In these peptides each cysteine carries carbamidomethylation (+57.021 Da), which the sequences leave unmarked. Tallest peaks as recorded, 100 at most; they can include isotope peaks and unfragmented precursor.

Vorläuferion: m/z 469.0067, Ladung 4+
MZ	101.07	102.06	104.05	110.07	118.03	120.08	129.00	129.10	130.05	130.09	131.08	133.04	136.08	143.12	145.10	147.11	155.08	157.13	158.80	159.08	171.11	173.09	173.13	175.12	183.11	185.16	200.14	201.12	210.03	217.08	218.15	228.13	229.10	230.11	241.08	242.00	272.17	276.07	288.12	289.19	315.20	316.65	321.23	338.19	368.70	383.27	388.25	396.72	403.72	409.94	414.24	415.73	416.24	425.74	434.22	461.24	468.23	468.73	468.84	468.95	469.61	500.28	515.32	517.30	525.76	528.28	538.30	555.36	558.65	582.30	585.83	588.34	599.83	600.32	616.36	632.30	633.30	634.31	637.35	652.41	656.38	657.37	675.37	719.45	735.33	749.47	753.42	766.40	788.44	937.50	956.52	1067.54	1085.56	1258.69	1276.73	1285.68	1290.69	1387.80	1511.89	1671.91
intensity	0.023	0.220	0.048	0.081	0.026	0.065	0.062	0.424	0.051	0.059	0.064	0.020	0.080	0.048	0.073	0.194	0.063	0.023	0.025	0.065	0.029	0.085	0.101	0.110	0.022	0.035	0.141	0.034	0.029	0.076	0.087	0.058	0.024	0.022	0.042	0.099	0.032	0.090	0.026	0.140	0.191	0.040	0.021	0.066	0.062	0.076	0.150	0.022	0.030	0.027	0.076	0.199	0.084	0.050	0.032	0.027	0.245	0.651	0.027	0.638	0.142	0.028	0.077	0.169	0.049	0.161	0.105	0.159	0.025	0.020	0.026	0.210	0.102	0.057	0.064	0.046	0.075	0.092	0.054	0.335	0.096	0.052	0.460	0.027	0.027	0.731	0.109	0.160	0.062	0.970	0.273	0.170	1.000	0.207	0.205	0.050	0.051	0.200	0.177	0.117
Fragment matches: y1 = 147.11 | y2 = 218.15 | y3 = 289.19 | y3^2 = 145.10 | y4 = 388.25 | y5 = 517.30 | y6 = 588.34 | y7 = 675.37 | y7^2 = 338.19 | y8 = 788.44 | y16^3 = 582.30 | b7^2 = 414.24 | b8 = 956.52 | b9 = 1085.56 | b10^2 = 599.83 | b11 = 1285.68 | y1-18 = 129.10 | y1-17 = 130.09 | y2-18 = 200.14 | y2-17 = 201.12 | y7-18 = 657.37 | b9-18 = 1067.54 | int SAE = 288.12 | Imm-Q = 101.07 | Imm-E = 102.06
Interpretation: KRLAETQEEISAEVAAK
Confidence: very strong, 99%
Next best: none close
Chemical formula: C79H137N23O29 | Protein: Putative RNA-binding protein Luc7-like 2 (LUC7L2, Q9Y383) | Organism: Homo sapiens | Measured neutral mass: 1871.998 Da | Order not fixed by the main ion series: R2-Q7

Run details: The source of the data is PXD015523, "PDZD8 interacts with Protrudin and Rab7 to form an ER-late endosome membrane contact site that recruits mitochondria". Species of origin: Homo sapiens. Experimental condition: strain: HCT116; material: cells; treatment: DSP crosslinking; extract: immunoprecipitation, on-bead tryptic digest. Proteolytic enzyme: trypsin. For these measurements the instrument was Q Exactive Plus. These are deconvoluted peaks, so an ion of higher charge, the precursor included, can appear at its 1+ m/z.